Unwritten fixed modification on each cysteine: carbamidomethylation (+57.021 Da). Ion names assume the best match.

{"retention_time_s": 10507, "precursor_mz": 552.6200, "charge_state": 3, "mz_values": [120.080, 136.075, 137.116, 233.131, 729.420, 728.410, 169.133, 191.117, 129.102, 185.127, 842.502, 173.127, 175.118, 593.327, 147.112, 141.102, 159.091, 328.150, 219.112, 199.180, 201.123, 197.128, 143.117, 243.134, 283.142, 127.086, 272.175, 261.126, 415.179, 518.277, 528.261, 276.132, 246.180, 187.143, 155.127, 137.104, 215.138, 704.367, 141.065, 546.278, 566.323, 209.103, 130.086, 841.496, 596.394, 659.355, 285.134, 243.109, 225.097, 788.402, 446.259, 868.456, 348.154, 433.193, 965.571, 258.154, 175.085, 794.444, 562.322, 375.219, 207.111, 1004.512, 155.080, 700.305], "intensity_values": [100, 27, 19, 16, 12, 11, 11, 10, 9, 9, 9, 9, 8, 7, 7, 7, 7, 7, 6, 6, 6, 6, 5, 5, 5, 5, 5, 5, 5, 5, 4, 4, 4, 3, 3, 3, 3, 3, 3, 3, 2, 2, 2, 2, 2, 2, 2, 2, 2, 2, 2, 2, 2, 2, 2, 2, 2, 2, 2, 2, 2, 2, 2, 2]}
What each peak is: 120.080 is immonium F | 129.102 is y1-H2O | 130.086 is y1-NH3 | 147.112 is y1 | 209.103 is b2 | 246.180 is y2 | 328.150 is b3-H2O | 348.154 is internal FAE | 375.219 is y3 | 415.179 is b4-H2O | 433.193 is b4 | 446.259 is y4 | 528.261 is b5-H2O | 546.278 is b5 | 593.327 is y5 | 659.355 is b6 | 704.367 is y6-NH3 | 788.402 is b7 | 868.456 is y7
Candidate sequences:
  HAHSILQ(deam)FQFAEVK	90%
Molecular formula: C77H114N20O21; Theoretical neutral mass: 1654.8467 Da; Matched intensity: 39%; Bond coverage: 10 of 13; Precursor neutral mass: 1654.838 Da; Order not fixed by the main ion series: H1-A2, H3-S4, F8-Q9

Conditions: Species: Homo sapiens. The study compares proteomes of primary endometrial stromal cells to understand the molecular changes of endometriosis. Ectopic stromal cells from endometriotic lesions, eutopic stromal cells from women with endometriosis and eutopic stromal cells from control women were cultured and quantified against a spike-in SILAC standard. Each sample was fractionated and measured in several runs. Recorded for this sample: method: SILAC spike-in standard, Q Exactive LC-MS/MS. The sample was digested using trypsin. The experiment used HCD for fragmentation.